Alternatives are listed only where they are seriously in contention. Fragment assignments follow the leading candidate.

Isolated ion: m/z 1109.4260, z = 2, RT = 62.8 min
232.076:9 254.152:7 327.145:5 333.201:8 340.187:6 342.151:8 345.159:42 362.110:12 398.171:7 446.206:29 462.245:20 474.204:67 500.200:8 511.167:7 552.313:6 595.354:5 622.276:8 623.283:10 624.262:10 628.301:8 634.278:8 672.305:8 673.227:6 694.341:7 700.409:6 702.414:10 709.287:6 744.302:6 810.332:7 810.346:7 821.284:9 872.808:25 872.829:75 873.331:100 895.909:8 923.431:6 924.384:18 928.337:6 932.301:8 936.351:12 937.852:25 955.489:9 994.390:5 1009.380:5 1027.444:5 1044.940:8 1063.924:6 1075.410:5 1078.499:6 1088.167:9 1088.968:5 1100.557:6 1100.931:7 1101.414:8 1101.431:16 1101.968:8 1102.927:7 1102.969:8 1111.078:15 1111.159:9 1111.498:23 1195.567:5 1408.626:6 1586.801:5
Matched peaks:
462.245 y3+
622.276 y4+
810.332 y6+
924.384 y7+
872.829 y14++
232.076 b2+
345.159 b3+
474.204 b4+
928.337 y15-H2O++
327.145 b3-H2O+
446.206 a4+
340.187 internal LEP
873.331 y14++ iso1
Likeliest peptide: AC[Carbamidomethyl]LEPGDC[Carbamidomethyl]DFENGMC[Carbamidomethyl]TWR
Confidence: 90%
PTMs: carbamidomethylation on C2, carbamidomethylation on C8 and carbamidomethylation on C15 | Calculated mass: 2216.8384 Da | Error: -0.4 ppm | Share of listed intensity explained: 47% | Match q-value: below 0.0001 | Measured neutral mass: 2216.837 Da | Order not shown by the fragments: A1-C2, P5-E11, G13-M14, T16-R18

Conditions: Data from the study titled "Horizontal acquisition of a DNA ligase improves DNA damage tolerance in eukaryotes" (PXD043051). The sample comes from Adineta vaga. Recorded for this sample: material: whole animal soluble protein extract. Enzyme: trypsin. Data acquired on timsTOF Pro.